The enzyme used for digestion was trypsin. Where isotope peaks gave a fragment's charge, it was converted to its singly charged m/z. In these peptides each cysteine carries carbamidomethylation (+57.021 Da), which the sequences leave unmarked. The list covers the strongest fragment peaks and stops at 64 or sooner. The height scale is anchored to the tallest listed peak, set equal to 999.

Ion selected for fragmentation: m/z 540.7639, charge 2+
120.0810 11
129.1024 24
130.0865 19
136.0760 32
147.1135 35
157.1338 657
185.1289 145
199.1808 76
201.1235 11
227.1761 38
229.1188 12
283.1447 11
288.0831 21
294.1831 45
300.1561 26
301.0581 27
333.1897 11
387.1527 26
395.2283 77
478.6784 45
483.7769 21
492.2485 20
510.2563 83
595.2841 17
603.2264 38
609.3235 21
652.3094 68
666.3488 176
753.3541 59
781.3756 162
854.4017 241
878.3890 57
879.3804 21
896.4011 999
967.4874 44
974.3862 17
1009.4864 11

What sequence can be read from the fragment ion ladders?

The precursor m/z of 540.7639 at charge 2+ translates to a neutral mass of 1079.513 Da.

y series from the C-terminal end, starting value H2O + H+ (19.018):
y1 147.1135: +128.0957 = K
y2 294.1831: +147.0696 = F
y3 395.2283: +101.0452 = T
y4 510.2563: +115.0280 = tentatively D
y5 609.3235: +99.0672 = V
y6 666.3488: +57.0253 = G
y7 781.3756: +115.0268 = D
y8 896.4011: +115.0255 = D
y9 1009.4864: +113.0853 = L/I
The last y ion falls 71.03 short of MH+, which corresponds to A

We read the b series from the N-terminus, starting from a proton (1.007):
b2 185.1289: +184.1216 = a gap consistent with A + L/I
b3 300.1561: +115.0272 = D

These steps get as far as ALDDGV[115.0280 Da]TFK, leaving the gaps open. Each L may be isoleucine.

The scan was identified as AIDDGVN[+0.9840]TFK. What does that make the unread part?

- N[+0.9840]: calculated 115.027, observed 115.0280
Total: 1079.514 Da calculated, 1079.513 Da from the precursor.

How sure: confident, 99%
Assigned peaks: imm F = 120.08 | y1-H2O = 129.10 | y1-NH3 = 130.09 | y1 = 147.11 | a2 = 157.13 | b2 = 185.13 | internal-ID-CO = 201.12 | internal-ID = 229.12 | internal-DDG = 288.08 | y2 = 294.18 | b3 = 300.16 | internal-DDGV = 387.15 | y3 = 395.23 | y4-H2O = 492.25 | y4 = 510.26 | y5 = 609.32 | y6 = 666.35 | y7 = 781.38 | y8-H2O = 878.39 | y8-NH3 = 879.38 | y8 = 896.40 | y9 = 1009.49